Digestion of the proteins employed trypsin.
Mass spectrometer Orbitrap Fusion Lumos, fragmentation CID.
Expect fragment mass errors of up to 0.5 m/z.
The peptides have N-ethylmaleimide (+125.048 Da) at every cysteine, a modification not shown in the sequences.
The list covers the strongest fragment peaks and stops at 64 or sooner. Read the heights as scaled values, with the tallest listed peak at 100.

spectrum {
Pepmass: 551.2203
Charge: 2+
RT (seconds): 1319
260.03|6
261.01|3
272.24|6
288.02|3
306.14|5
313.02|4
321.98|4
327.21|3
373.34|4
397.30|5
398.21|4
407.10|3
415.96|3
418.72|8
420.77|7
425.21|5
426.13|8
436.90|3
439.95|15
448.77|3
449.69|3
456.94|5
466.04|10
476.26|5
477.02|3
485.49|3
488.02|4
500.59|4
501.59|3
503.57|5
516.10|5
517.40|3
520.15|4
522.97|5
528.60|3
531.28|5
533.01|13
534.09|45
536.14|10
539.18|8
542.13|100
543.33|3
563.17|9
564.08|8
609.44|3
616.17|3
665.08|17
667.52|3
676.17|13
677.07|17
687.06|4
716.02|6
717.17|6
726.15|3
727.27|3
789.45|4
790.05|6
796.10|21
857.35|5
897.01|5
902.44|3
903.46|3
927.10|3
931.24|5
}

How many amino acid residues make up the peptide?
Residues: 9.

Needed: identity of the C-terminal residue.
Arginine, R.

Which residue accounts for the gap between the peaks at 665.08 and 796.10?
Difference 131.02, in line with methionine (M) (residue mass 131.04).

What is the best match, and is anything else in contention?
FGTMEDMDR
Match probability: 98%

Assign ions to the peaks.
288.02 b3-H2O | 436.90 b4 | 536.14 y4 | 542.13 parent-H2O++ | 665.08 y5 | 796.10 y6 | 927.10 b8

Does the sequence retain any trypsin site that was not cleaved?
None present.

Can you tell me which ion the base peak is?
The annotation at m/z 542.13 is parent-H2O++, which stands for the whole peptide after loss of water.

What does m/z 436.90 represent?
You are looking at b4 at m/z 436.90, which corresponds to the first 4 residues (FGTM), charge 1+.